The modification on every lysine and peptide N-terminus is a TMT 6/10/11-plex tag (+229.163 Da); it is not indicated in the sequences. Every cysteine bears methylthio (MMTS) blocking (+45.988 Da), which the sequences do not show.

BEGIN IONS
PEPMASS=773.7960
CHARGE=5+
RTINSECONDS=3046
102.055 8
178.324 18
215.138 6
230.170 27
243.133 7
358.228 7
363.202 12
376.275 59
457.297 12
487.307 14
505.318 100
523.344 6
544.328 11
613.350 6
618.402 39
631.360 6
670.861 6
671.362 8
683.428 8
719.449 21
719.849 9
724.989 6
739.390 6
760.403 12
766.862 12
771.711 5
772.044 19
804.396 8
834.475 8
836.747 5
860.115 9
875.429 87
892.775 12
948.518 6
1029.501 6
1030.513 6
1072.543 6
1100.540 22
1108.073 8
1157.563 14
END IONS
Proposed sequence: GAVSSEDPGAPHES(ph)PVKEPPPALENDTLEK
Confidence: 99%
Chemical formula: C157[13C]12H270N38[15N]3O59P; Calculated mass: 3863.9439 Da; Precursor mass error: -0.1 ppm; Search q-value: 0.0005; Source protein: Transforming, acidic coiled-coil containing protein 2 (Tacc2, E9Q8T1); Protein's organism: Mus musculus; Precursor neutral mass: 3863.944 Da; Order taken from the database: G1-A2, P8-G9, P11-E18, P19-E24
Fragment ions: y1 +K = 376.275 | y2 +E = 505.318 | y3 +L = 618.402 | y4 +T = 719.449 | y5 +D = 834.475 | y6 +N = 948.518 | b2 +GA = 358.228 | b3 +V = 457.297 | b4 +S = 544.328 | b5 +S = 631.360 | b6 +E = 760.403 | b7 +D = 875.429 | b9 +PG = 1029.501 | b10 +A = 1100.540 | b18³⁺ = 771.711 | y2-H2O = 487.307 | y10-H2O²⁺ = 670.861 | y10-NH3²⁺ = 671.362 | b5-H2O = 613.350 | b14-H3PO4²⁺ = 766.862 | b18-H3PO4²⁺ = 1108.073 | a10 = 1072.543 | int TL = 215.138 | int LE = 243.133 | int PPPA = 363.202 | int PVKE = 683.428 | E immonium = 102.055 | tag ion = 230.170 | b9 iso1 = 1030.513

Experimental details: Taxonomy: Mus musculus. Sample details: strain: C57BL/6J; material: quadriceps muscle; extract: TiO2 phosphopeptide enrichment (acetyl-lysine flow-through); sex: female; mixed groups: young, aged, aged + Corylin, pooled reference. Peptides were produced with trypsin as the protease. The instrument used was Orbitrap Fusion Lumos.